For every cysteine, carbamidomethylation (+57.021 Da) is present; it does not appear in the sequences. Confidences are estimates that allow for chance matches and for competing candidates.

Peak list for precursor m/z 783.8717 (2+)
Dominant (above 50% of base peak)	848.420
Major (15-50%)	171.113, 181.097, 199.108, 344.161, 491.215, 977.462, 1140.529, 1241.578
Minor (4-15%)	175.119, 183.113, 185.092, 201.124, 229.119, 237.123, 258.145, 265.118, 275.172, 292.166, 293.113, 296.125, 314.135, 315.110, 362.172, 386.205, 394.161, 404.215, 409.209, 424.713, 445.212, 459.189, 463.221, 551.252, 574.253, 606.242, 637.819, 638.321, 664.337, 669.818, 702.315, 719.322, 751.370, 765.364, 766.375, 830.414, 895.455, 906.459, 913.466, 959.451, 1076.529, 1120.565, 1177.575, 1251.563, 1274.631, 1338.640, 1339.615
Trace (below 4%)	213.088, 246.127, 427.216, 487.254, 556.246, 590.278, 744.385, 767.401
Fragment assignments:
y2: 275.17
y3: 404.22
y4: 551.25
y5: 664.34
y6: 751.37
y7: 848.42
y7 2+: 424.71
y8: 977.46
y9: 1140.53
y10: 1241.58
y11: 1338.64
y11 2+: 669.82
b2: 229.12
b4: 427.22
b5: 590.28
b6: 719.32
y2-NH3: 258.15
y3-H2O: 386.21
y4-CH4SO: 487.25
y7-H2O: 830.41
y8-CH4SO: 913.47
y8-H2O: 959.45
y9-CH4SO: 1076.53
y10-CH4SO: 1177.58
y11-CH4SO: 1274.63
y11-CH4SO 2+: 637.82
b4-H2O: 409.21
a2: 201.12
internal PT-CO: 171.11
internal PT-H2O: 181.10
internal PS: 185.09
internal PT: 199.11
internal DP: 213.09
internal TY-CO: 237.12
internal TY: 265.12
internal YE: 293.11
internal DPT-H2O: 296.13
internal DPT: 314.14
internal PTY-H2O: 344.16
internal PTY: 362.17
internal TYE: 394.16
internal PSLM(ox): 445.21
internal PTYE: 491.22
internal PSLM(ox)E: 574.25
internal PSLM(ox)EQ: 702.32
y11-CH4SO 2+ 13C: 638.32
Top hit: IDPTYEPSLM(ox)EQK, probability 99%
Calculated monoisotopic mass: 1565.7283 Da | Precursor error: +0.3 ppm | Share of listed intensity explained: 85% | Cleavages seen: 10 of 12 | From protein: Bifunctional purine biosynthesis protein ATIC (A0A8R2HNV9) | Location: 365-377 | Taxon: Bombyx mori | Observed mass: 1565.729 Da

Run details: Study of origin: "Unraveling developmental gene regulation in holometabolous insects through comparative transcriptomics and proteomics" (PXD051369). The sample is from Bombyx mori. Proteins were subjected to digestion with trypsin. Data were collected with HCD fragmentation on Orbitrap Exploris 480.